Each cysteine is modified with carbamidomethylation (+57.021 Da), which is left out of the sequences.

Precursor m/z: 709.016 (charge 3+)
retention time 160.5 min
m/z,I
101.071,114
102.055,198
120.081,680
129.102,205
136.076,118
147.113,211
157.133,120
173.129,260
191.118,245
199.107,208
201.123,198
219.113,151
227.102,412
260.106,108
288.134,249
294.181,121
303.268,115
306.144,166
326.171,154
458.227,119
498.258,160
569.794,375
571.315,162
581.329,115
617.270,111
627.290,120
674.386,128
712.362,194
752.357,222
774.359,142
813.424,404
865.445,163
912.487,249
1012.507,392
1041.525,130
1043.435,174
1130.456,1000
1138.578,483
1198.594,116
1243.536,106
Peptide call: MQAQASIEGAPEVTMSSLFK [0.99]
Bonds covered: 10 of 19; Protein: Mitochondrial adenyl nucleotide antiporter SLC25A25 (SLC25A25, Q6KCM7); Protein positions: 405-424; Precursor neutral mass: 2124.026 Da; Stretches of unproven order: M1-Q2, A3-S6, I7-A10, S16-L18
Fragment matches:
147.113: y1
294.181: y2
581.329: y5
712.362: y6
813.424: y7
912.487: y8
1041.525: y9
1138.578: y10
569.794: y10++
260.106: b2
617.270: b6
129.102: y1-H2O
326.171: int. PEV
101.071: imm Q
102.055: imm E
120.081: imm F
Probably mixed in: AFSVFLFNTENK (2+), giving b2 219.113, b3 306.144, y6 752.357, y7 865.445, y8 1012.507

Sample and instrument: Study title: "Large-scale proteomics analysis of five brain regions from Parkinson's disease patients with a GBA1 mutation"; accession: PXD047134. The sample under study is from Homo sapiens. Peptides were produced with trypsin as the protease. Data were collected with HCD fragmentation on Q Exactive HF.